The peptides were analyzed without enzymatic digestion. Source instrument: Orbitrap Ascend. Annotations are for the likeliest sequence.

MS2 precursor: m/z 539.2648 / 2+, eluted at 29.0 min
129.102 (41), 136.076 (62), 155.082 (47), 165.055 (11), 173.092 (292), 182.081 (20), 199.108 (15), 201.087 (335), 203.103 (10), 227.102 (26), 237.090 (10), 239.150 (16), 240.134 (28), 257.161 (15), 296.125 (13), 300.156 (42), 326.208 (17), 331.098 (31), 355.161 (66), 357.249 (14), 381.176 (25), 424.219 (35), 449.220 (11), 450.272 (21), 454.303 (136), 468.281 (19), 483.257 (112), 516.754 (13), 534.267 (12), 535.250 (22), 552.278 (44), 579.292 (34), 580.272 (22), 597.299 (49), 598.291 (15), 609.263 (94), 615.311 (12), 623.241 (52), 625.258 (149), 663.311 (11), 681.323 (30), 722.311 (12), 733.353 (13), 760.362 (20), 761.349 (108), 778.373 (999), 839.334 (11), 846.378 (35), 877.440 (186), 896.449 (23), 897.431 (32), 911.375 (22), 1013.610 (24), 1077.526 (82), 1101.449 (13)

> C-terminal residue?
Residue: tyrosine (Y).

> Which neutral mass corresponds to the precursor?
M = (m/z − 1.00728) × 2 = 1076.515 Da.

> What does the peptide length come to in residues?
Peptide length = 9 residues.

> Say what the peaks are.
y1 +Y	182.081
y2 +N	296.125
y3 +K	424.219
y4 +Q	552.278
y5 +E	681.323
y6 +P	778.373
y7 +V	877.440
b2 +AE	201.087
b3 +V	300.156
b8	896.449
y4-H2O	534.267
y4-NH3	535.250
y5-H2O	663.311
y6-H2O	760.362
y6-NH3	761.349
y6-NH3++	381.176
a2	173.092
precursor	1077.526
int(PE-CO)	199.108
int(PE)	227.102
int(QK)	257.161
int(PEQ)	355.161
int(PEQK)	483.257
int(PEQKN)	597.299
imm Y	136.076

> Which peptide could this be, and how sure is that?
AEVPEQKNY
Conf.: very strong
Competing matches: none found

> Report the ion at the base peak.
m/z 778.373 corresponds to y6, i.e. the last 6 residues (PEQKNY), charge 1+.

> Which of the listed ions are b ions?
b2, b3 and b8.

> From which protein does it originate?
Polypeptide N-acetylgalactosaminyltransferase 4 (GALNT4, Q8N4A0), residues 504 to 512.